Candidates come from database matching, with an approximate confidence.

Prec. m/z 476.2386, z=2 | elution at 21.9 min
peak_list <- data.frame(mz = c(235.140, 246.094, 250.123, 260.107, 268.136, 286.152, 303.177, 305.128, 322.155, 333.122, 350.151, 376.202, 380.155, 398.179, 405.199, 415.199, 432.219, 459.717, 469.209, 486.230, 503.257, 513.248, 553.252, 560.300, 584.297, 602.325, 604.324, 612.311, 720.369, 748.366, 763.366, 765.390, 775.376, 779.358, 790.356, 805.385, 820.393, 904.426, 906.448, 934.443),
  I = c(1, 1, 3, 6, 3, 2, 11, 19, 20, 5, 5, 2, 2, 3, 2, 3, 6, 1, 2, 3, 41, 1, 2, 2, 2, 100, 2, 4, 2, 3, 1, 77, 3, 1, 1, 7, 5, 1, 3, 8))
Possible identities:
* WYVAEQR (99%)
Calculated monoisotopic mass: 950.4610 Da | Error: +1.7 ppm | Share of listed intensity explained: 73% | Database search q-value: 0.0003 | Taxon: Flavobacterium johnsoniae | Precursor neutral mass: 950.463 Da | Cleavage: one end was not made by the enzyme | Order taken from the database: Q6-R7
What each peak is: {"y2-NH3": 286.152, "y2": 303.177, "a2": 322.155, "b2": 350.151, "y3": 432.219, "y4-NH3": 486.230, "y4": 503.257, "y5": 602.325, "y6-NH3": 748.366, "y6": 765.390}

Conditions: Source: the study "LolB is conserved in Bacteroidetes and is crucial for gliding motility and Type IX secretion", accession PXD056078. Sample species: Flavobacterium johnsoniae. The digest was prepared with trypsin. Instrument used: timsTOF Pro.